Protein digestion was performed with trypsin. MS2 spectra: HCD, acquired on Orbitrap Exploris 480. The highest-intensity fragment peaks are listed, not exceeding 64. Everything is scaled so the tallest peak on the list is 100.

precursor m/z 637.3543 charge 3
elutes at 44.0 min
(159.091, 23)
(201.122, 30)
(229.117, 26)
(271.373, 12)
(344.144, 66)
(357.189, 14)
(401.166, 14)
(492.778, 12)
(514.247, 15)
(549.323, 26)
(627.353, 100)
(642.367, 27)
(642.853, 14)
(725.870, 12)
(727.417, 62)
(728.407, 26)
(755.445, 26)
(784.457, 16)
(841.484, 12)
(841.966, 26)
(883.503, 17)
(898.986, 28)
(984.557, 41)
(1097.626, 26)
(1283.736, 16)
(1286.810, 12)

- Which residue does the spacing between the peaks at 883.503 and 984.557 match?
  Here the gap is 101.054, a match for threonine (T) with its residue mass of 101.048.

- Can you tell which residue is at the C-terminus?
  Arginine, written R.

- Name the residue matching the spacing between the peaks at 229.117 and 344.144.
  Between the peaks lies a gap of 115.027, matching aspartate (D), for which the residue mass is 115.027.

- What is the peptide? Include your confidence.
  LDDLGLWLTQKPGQVAR
Estimated confidence: confident, 99%

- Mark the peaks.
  {"imm W": 159.091, "a2": 201.122, "b2": 229.117, "b3": 344.144, "GLW internal": 357.189, "DDLG internal": 401.166, "y9++": 492.778, "b5": 514.247, "y10++": 549.323, "y6": 627.353, "y11++": 642.367, "y13++": 727.417, "y7": 755.445, "y15++": 841.484, "y8": 883.503, "y16++": 898.986, "y9": 984.557, "y10": 1097.626, "y11": 1283.736}

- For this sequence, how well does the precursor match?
  The theoretical m/z is 637.3547, which gives an error of -0.6 ppm.

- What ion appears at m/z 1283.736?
  m/z 1283.736 is labelled y11, which refers to the last 11 residues (WLTQKPGQVAR), charge 1+.

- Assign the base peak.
  The signal at m/z 627.353 is annotated y6: the last 6 residues (PGQVAR), charge 1+.

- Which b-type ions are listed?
  b2, b3 and b5.